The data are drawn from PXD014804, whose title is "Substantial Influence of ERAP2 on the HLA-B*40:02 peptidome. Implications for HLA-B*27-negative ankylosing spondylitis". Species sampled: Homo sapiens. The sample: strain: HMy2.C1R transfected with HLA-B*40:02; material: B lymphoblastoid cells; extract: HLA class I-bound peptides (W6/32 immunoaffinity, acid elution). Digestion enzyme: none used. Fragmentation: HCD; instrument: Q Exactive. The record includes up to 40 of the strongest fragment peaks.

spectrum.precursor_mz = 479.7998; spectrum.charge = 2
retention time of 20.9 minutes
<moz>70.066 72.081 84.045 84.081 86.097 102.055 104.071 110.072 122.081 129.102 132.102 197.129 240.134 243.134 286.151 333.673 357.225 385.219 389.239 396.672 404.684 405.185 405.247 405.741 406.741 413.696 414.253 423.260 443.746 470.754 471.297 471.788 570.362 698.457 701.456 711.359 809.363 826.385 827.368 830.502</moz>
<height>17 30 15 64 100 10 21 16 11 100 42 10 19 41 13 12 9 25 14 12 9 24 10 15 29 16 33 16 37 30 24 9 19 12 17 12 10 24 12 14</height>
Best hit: KEAKLKEI 0.50; KEKAIKEL 0.40
More than one peptide fits the precursor and some of the fragments.
Observed mass: 957.585 Da
Explained peaks for the leading candidate:
* 132.102 = y1 +I
* 389.239 = y3 +KE
* 701.456 = y6 +AKL
* 830.502 = y7 +E
* 570.362 = b5
* 698.457 = b6 +K
* 414.253 = b7++ +E
* 243.134 = y2-H2O
* 240.134 = b2-H2O
* 405.247 = b7-H2O++
* 405.741 = b7-NH3++
* 84.045 = imm E-H2O
* 84.081 = imm K-NH3
* 86.097 = imm L/I
* 102.055 = imm E